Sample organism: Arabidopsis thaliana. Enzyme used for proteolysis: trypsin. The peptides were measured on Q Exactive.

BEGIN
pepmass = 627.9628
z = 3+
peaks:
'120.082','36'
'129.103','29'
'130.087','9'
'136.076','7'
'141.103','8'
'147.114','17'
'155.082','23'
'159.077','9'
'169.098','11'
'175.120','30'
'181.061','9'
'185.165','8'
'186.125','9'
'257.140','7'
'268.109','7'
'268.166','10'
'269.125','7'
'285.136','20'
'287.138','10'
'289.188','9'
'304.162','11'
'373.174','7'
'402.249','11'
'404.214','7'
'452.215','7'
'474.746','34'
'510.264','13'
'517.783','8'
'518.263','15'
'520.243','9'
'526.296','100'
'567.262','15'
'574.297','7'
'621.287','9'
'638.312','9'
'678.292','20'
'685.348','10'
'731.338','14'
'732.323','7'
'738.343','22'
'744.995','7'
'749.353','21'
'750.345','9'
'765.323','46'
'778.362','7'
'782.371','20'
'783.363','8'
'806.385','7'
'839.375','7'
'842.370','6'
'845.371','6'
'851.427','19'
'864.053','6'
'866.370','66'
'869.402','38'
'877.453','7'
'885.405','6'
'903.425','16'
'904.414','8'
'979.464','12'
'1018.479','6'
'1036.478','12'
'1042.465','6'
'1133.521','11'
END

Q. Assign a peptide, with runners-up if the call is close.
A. FDKETQPGLTSC[+57.0215]NDAAK (99%)

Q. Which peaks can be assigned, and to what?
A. Imm-F at 120.08 | y(1)-H2O at 129.10 | y(1)-NH3 at 130.09 | y(1) at 147.11 | int(PGL) at 268.17 | y(3) at 289.19 | int(DKE) at 373.17 | y(4) at 404.21 | b(8)^2 at 452.22 | y(5) at 518.26 | b(4) at 520.24 | y(11)^2 at 567.26 | b(5) at 621.29 | y(6) at 678.29 | b(6)-H2O at 731.34 | b(6)-NH3 at 732.32 | b(6) at 749.35 | y(7) at 765.32 | y(8) at 866.37 | b(8)-H2O at 885.41 | b(8) at 903.43 | y(9) at 979.46 | y(10)-H2O at 1018.48 | y(10) at 1036.48 | y(11) at 1133.52

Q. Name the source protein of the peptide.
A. NAD-dependent epimerase/dehydratase domain-containing protein (At2g02400, A0A654ERB4), residues 273 to 289; number of other genes with the same peptide: 1.